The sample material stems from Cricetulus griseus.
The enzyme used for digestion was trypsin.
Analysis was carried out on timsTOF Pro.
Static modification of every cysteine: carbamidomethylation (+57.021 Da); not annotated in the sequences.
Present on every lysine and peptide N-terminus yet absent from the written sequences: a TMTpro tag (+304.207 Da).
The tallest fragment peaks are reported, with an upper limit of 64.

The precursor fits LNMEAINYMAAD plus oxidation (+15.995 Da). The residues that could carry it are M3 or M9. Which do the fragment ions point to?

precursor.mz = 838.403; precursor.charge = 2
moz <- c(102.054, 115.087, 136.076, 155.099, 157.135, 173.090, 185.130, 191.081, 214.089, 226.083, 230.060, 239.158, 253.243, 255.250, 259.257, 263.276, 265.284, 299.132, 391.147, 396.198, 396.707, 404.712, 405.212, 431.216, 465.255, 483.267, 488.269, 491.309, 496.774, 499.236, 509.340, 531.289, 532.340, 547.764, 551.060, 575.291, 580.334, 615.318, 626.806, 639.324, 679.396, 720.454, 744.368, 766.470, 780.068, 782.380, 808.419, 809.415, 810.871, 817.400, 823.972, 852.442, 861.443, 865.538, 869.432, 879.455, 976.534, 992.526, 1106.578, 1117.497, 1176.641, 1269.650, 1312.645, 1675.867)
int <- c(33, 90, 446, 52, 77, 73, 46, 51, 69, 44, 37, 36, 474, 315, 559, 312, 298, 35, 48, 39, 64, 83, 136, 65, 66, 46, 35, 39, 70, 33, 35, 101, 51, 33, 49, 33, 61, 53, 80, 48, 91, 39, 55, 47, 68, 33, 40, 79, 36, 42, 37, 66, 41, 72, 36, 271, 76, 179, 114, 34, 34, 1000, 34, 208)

M3 carries the modification: LNM[Oxidation]EAINYMAAD. Judged by b5 at 879.455, b6 at 992.526 and b8 at 1269.650, the fit is to M3 and not to M9.

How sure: 0.99
Matched peaks:
b8 1269.65
Y immonium 136.08
b5 879.46
b6 992.53
b7 1106.58
b2 532.34
b5-H2O 861.44
b4 808.42
E immonium 102.05